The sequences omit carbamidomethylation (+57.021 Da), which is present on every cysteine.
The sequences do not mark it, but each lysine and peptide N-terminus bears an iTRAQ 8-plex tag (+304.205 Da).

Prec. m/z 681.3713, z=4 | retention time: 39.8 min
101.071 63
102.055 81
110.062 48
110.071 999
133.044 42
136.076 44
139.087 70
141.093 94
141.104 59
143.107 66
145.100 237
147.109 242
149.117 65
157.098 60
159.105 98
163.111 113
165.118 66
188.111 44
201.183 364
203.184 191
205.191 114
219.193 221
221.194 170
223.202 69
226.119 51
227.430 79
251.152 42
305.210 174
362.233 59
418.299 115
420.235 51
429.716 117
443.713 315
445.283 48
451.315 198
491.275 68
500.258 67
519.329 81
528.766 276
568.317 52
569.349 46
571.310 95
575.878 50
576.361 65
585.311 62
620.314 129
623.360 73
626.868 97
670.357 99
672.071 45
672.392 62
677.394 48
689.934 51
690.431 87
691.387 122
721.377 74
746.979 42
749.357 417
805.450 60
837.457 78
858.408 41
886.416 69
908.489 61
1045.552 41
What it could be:
- GEEEHLGILGPQLHADVGDK [99%]
Chemical formula: C105[13C]14H192N32[15N]2O38 | Monoisotopic mass: 2721.4547 Da | Precursor mass error: +0.5 ppm | Bonds covered: 14 of 19 | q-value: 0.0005 | Observed mass: 2721.456 Da
Ion assignments:
* 110.071 = imm H
* 749.357 = b4
* 443.713 = b5(2+)
* 528.766 = b7(2+)
* 451.315 = y1
* 305.210 = whole tag
* 620.314 = b3
* 670.357 = b10(2+)
* 571.310 = y8-NH3(2+)
* 102.055 = imm E
* 837.457 = y5
* 623.360 = y3
* 886.416 = b5
* 491.275 = b2
* 500.258 = b6(2+)
* 101.071 = imm Q
* 585.311 = b8(2+)
* 908.489 = y6
* 157.098 = int(VG)
* 362.233 = b1
* 226.119 = int(PQ)
* 1045.552 = y7

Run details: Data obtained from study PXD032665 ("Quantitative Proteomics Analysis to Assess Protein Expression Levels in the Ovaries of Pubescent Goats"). Taxonomy: Capra hircus. Conditions of this sample: strain: Anhui white goat; material: ovary; itraq mix: prepubertal and pubertal ovaries. Peptides were produced with trypsin as the protease. The instrument was Q Exactive HF.